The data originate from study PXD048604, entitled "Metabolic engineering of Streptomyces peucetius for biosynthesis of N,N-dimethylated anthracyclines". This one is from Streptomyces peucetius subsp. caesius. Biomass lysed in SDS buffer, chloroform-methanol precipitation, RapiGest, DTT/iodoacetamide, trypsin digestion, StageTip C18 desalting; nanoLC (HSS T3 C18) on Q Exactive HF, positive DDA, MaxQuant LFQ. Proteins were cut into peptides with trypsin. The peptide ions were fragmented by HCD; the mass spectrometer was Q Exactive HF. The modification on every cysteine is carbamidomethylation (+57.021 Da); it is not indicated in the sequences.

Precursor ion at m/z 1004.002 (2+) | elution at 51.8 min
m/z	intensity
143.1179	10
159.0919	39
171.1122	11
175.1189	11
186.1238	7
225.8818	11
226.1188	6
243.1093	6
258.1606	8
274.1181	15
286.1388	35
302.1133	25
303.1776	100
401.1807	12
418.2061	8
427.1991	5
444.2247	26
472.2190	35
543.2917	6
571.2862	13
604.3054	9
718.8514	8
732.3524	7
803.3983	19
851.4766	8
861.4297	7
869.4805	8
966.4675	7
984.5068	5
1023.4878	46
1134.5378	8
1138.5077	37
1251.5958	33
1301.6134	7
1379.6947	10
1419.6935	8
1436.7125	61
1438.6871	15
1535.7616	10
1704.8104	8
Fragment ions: 175.1189 is y1; 303.1776 is y2; 418.2061 is y3; 604.3054 is y5; 732.3524 is y6; 803.3983 is y7; 966.4675 is y8; 1023.4878 is y9; 1138.5077 is y10; 1251.5958 is y11; 1379.6947 is y12; 1436.7125 is y13; 718.8514 is y13++; 1535.7616 is y14; 861.4297 is y15++; 171.1122 is b2; 286.1388 is b3; 472.2190 is b4; 571.2862 is b5; 869.4805 is b8; 984.5068 is b9; 1704.8104 is b16; 401.1807 is y3-NH3; 1419.6935 is y13-NH3; 851.4766 is b8-H2O; 143.1179 is a2; 444.2247 is a4; 543.2917 is a5; 186.1238 is int. GK; 274.1181 is int. DW-CO; 302.1133 is int. DW; 159.0919 is Imm-W
Matches:
  AVDWVGKLDGYAQSVDQR | firm
Formula: C88H135N25O29 | Share of listed intensity explained: 91% | Precursor neutral mass: 2005.989 Da